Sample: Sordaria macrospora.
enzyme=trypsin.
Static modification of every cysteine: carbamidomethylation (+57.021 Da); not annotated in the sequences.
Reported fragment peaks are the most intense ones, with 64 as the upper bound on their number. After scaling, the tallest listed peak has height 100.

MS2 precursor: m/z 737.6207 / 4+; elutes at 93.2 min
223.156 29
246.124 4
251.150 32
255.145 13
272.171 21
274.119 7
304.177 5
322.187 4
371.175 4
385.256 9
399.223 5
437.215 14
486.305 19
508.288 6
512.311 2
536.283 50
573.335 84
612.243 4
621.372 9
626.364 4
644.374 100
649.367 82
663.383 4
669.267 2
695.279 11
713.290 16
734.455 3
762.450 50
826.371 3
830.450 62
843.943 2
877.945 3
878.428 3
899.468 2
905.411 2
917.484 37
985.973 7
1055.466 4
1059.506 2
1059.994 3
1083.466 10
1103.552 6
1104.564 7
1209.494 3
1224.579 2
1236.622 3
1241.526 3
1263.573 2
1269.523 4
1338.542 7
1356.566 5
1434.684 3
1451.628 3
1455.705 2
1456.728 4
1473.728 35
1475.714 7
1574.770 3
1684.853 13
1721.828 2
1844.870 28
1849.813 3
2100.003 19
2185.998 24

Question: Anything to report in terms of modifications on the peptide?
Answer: Negative.

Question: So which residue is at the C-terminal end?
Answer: Arginine, i.e. R.

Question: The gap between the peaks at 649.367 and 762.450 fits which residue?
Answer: The residue mass of leucine or isoleucine (L/I) is 113.084, which matches the gap of 113.083.

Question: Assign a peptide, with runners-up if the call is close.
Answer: {"HIADVIIPDFDHTPICWSWASTIPR": "99%"}

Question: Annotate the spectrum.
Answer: 223.156 a2, 246.124 int. WS-CO, 251.150 b2, 255.145 y2-NH3, 272.171 y2, 274.119 int. WS, 304.177 b3-H2O, 322.187 b3, 371.175 int. PIC, 385.256 y3, 399.223 int. IADV, 437.215 b4, 486.305 y4, 508.288 a5, 536.283 b5, 573.335 y5, 612.243 int. PDFDH, 621.372 a6, 626.364 y6-H2O, 644.374 y6, 649.367 b6, 713.290 int. PDFDHT, 734.455 a7, 762.450 b7, 830.450 y7, 899.468 y8-H2O, 905.411 y15-NH3^2, 917.484 y8, 1059.506 b18^2, 1103.552 y9, 1104.564 y9+i, 1236.622 b11, 1455.705 y12-H2O, 1456.728 b13-H2O, 1473.728 y12, 1574.770 y13, 1684.853 b15, 2100.003 b18-H2O, 2185.998 y18

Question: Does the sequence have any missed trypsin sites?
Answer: No, none.

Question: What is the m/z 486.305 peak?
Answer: m/z 486.305 is due to y4, that is, the last 4 residues (TIPR), charge 1+.

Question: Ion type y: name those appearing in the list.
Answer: y2, y3, y4, y5, y6, y7, y8, y9, y12, y13 and y18.